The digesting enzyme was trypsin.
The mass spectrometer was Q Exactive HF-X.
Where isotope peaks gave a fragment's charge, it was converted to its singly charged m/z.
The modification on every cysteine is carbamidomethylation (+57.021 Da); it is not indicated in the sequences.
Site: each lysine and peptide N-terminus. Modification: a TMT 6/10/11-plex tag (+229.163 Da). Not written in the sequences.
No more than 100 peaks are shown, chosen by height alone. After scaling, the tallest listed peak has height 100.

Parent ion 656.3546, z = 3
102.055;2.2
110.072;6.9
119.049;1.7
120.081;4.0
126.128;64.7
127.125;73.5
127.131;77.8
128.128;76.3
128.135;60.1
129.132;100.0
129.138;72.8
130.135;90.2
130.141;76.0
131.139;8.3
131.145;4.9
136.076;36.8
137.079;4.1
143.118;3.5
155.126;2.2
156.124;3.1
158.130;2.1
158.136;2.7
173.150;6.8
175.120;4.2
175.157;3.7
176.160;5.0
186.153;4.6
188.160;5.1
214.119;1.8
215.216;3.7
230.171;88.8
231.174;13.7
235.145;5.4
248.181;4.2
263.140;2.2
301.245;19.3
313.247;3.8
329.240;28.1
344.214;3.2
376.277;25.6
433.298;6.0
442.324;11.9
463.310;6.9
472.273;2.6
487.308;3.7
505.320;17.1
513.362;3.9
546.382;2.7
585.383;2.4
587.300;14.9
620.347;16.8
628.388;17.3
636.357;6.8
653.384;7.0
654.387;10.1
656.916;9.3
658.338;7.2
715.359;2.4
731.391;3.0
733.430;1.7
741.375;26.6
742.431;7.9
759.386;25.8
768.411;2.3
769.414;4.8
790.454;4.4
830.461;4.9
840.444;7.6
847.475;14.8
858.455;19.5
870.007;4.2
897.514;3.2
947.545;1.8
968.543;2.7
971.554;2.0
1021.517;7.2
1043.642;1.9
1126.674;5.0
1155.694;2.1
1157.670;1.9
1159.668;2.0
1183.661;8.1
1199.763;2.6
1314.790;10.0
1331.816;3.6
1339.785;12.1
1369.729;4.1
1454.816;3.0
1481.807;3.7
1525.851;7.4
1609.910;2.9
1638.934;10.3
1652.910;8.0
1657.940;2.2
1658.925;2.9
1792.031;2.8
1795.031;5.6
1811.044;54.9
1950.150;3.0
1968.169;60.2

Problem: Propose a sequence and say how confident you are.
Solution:
1. NQDATVYVGGLDEK | very high

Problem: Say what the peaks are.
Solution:
- immonium E, 102.055
- reporter, 126.128
- reporter, 127.125
- reporter, 127.131
- reporter, 128.128
- reporter, 128.135
- reporter, 129.132
- reporter, 129.138
- reporter, 130.135
- reporter, 130.141
- reporter, 131.139
- reporter, 131.145
- immonium Y, 136.076
- immonium Y M+1, 137.079
- internal VGG, 214.119
- cleaved tag, 230.171
- cleaved tag M+1, 231.174
- b1, 344.214
- y1, 376.277
- b2, 472.273
- y2-H2O, 487.308
- y2, 505.320
- b3, 587.300
- y3, 620.347
- b4, 658.338
- a5, 731.391
- y4, 733.430
- b5-H2O, 741.375
- b5, 759.386
- y5, 790.454
- a6, 830.461
- b6-H2O, 840.444
- y6, 847.475
- b6, 858.455
- b7, 1021.517

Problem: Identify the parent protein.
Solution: Splicing factor 3B subunit 4 (SF3B4, Q15427), residues 10 to 23.

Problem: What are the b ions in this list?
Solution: b1, b2, b3, b4, b5, b6 and b7.

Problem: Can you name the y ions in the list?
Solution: y1, y2, y3, y4, y5 and y6.

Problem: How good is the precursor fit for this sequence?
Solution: By calculation the m/z is 656.3544, which means an error of +0.3 ppm.